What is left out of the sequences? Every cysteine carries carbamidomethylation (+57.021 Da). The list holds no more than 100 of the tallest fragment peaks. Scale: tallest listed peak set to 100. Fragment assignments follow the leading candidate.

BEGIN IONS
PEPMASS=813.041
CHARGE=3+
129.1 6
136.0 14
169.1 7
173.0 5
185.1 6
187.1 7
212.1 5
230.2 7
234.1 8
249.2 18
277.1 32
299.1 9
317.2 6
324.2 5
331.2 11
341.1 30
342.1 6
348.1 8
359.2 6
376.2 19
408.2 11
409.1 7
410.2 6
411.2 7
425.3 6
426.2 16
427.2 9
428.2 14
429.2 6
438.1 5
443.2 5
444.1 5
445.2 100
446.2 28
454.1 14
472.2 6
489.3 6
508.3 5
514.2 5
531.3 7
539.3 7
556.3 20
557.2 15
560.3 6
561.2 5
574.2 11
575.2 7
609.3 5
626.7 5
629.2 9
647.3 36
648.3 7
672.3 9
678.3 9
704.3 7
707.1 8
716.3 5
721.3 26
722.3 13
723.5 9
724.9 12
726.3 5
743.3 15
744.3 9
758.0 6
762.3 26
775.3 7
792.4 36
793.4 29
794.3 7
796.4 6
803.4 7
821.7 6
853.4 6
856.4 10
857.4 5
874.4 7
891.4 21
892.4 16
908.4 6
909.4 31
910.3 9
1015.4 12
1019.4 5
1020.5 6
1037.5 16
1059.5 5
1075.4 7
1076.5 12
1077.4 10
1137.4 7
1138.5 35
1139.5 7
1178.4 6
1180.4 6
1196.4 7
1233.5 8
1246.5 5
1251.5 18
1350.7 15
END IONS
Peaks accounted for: 234.1 -> y2 +SK, 348.1 -> y3 +N, 445.2 -> y4 +P, 574.2 -> y5 +E, 721.3 -> y6 +F, 792.4 -> y7 +A, 891.4 -> y8 +V, 1019.4 -> y9 +Q, 1076.5 -> y10 +G, 187.1 -> b2 +EG, 359.2 -> b4 +N(+0.98)G, 472.2 -> b5 +L, 129.1 -> y1-18, 428.2 -> y4-17, 556.3 -> y5-18, 704.3 -> y6-17, 874.4 -> y8-17, 169.1 -> b2-18, 341.1 -> b4-18, 454.1 -> b5-18, 716.3 -> b7-17, 672.3 -> b13-18^2, 762.3 -> a8, 331.2 -> y3-17 or a4, 429.2 -> y4-17 iso1, 446.2 -> y4 iso1, 722.3 -> y6 iso1, 1077.4 -> y10 iso1
Best match: EGN(+0.98)GLFNGEHSAFGQVAFEPNSK
Posterior probability: 99%
Elemental formula: C107H153N29O37; Backbone bonds with an ion: 12 of 22; Species: Trichodesmium erythraeum; Neutral mass: 2436.101 Da

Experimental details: Taxon: Trichodesmium erythraeum IMS101. Conditions of this sample: strain: IMS101. The peptides result from digestion with trypsin. For these measurements the instrument was Orbitrap Fusion. Expect fragment mass errors of up to 0.5 m/z.